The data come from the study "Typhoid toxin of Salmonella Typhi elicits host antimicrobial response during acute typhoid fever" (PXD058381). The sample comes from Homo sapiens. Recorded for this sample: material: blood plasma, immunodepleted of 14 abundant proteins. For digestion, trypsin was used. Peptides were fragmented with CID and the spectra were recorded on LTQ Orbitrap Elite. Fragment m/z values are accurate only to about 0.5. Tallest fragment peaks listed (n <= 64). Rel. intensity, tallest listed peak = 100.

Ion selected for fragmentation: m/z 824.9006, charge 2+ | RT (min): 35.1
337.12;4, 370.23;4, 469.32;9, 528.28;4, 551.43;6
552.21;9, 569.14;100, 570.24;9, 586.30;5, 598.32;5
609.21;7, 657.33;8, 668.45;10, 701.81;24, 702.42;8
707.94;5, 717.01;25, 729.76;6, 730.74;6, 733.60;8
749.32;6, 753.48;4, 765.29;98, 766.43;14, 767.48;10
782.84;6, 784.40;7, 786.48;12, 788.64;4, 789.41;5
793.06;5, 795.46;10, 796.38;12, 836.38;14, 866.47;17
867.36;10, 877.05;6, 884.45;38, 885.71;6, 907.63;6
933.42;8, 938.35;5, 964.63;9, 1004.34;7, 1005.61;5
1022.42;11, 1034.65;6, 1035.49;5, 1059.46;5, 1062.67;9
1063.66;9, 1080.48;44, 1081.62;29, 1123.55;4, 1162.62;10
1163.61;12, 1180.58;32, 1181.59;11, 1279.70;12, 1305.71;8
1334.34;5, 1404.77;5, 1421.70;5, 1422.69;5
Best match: VQAAVGTS(fo)AAPVPSDNH, high, 90%
Chemical formula: C69H109N21O26
Calculated monoisotopic mass: 1647.7853 Da
Precursor mass error: +0.8 ppm
Bonds covered: 9 of 16
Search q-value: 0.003
Protein: Apolipoprotein E (APOE, P02649)
Species: Homo sapiens
Observed mass: 1647.787 Da
Order taken from the database: V1-Q2, S8-A9, P13-H17
Peak identities:
370.23,b4
469.32,b5
552.21,y5-NH3
569.14,y5
570.24,y5+i
609.21,b7-H2O
668.45,y6
702.42,y15-H2O²⁺
765.29,y7
766.43,y7+i
795.46,b9-H2O
796.38,b9-NH3
836.38,y8
866.47,b10-H2O
884.45,b10
1004.34,y10-H2O
1022.42,y10
1062.67,b12-H2O
1063.66,b12-NH3
1080.48,b12
1081.62,b12+i
1123.55,y11
1162.62,y12-H2O
1163.61,y12-NH3
1180.58,y12
1181.59,y12+i
1279.70,y13
1404.77,y15-NH3
1421.70,y15
1422.69,y15+i